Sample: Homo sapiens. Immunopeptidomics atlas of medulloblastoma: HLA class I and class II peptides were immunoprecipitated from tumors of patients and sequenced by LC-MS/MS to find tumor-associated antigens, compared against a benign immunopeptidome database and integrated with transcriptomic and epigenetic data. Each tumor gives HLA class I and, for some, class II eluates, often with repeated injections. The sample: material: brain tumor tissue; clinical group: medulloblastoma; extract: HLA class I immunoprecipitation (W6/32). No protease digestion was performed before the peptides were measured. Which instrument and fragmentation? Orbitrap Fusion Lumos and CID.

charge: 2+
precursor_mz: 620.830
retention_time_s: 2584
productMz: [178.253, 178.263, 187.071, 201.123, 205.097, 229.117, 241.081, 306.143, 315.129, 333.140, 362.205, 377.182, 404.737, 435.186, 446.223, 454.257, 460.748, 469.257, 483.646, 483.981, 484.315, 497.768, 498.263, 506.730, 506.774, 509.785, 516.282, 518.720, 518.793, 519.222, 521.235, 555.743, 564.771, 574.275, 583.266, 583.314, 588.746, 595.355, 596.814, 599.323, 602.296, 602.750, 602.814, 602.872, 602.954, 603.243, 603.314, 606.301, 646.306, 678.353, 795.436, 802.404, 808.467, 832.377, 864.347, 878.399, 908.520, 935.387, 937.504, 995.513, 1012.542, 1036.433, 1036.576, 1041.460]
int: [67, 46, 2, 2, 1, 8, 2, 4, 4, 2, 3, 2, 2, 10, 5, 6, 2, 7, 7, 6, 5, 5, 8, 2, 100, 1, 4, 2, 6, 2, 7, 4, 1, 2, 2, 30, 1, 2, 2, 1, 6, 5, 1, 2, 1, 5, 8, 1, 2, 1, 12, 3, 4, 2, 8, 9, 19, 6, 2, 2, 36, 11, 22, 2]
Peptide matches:
#1 VEPLRAELQEG: very strong
Matched intensity: 50%
Bonds covered: 7 of 10
Species: Homo sapiens
Peak annotations: 333.140 = y3, 446.223 = y4, 646.306 = y6, 802.404 = y7, 1012.542 = y9, 506.774 = y9^2+, 229.117 = b2, 595.355 = b5, 795.436 = b7, 908.520 = b8, 1036.576 = b9, 518.793 = b9^2+, 583.314 = b10^2+, 187.071 = y2-18, 315.129 = y3-18, 995.513 = y9-17, 497.768 = y9-18^2+, 498.263 = y9-17^2+, 509.785 = b9-18^2+, 201.123 = a2